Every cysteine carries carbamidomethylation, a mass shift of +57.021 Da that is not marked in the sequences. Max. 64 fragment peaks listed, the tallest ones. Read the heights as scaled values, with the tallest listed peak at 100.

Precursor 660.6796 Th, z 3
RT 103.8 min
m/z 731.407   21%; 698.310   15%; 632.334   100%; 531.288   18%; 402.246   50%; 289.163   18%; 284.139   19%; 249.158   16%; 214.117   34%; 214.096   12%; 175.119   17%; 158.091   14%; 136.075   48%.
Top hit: IYKPWLDADFVTELGGR, probability 0.90
Mods: none
Theoretical neutral mass: 1979.0153 Da
Precursor error: +0.9 ppm
Share of listed intensity explained: 88%
Cleavages seen: 6 of 16
Measured neutral mass: 1979.017 Da
Residues the ladder does not order: I1-F10
Labelled peaks:
  136.075 Imm-Y
  158.091 y1-NH3+
  175.119 y1+
  249.158 a2+
  284.139 PW internal
  289.163 y3+
  402.246 y4+
  531.288 y5+
  632.334 y6+
  698.310 PWLDAD internal
  731.407 y7+

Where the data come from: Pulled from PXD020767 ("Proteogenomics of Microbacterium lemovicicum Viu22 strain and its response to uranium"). Species: Microbacterium sp. LEw-1055. The sample: strain: Viu22. Enzymatic digestion was performed using trypsin. Note that the instrument was Q Exactive HF.